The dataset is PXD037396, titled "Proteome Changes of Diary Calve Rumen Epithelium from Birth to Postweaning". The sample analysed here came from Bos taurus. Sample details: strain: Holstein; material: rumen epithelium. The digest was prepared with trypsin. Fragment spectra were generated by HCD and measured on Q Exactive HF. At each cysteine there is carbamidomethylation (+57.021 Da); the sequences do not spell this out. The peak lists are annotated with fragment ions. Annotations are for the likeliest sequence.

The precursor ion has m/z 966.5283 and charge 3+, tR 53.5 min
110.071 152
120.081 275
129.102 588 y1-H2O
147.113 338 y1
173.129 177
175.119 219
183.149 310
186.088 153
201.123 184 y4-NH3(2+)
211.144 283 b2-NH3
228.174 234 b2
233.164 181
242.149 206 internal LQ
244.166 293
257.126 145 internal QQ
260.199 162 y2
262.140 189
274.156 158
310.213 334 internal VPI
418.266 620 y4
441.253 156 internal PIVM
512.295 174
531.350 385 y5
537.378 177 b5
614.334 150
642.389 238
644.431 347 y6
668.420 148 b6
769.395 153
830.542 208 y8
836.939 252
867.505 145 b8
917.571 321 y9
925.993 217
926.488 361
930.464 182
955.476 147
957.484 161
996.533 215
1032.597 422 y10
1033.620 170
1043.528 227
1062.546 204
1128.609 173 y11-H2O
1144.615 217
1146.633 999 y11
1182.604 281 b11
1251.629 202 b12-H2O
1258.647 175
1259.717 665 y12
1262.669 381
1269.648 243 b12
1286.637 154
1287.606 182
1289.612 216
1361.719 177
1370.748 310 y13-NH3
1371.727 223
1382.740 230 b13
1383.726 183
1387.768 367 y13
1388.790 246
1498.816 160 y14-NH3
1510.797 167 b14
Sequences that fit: {"KVPIVMAQEGESLQQLNDSSVIISALK": "99%"}
Modifications: none | Elemental formula: C126H217N33O42S | Monoisotopic mass: 2896.5580 Da | Share of listed intensity explained: 56% | Cleavages seen: 18 of 26 | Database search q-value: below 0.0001 | From protein: Prostaglandin E synthase 2 (PTGES2, Q66LN0) | Protein positions: 144-170 | Protein's organism: Bos taurus | Measured neutral mass: 2896.563 Da | Residues whose order the peaks leave open: K1-V2, P3-V5, A7-Q8, E9-E11, S20-V21, S24-A25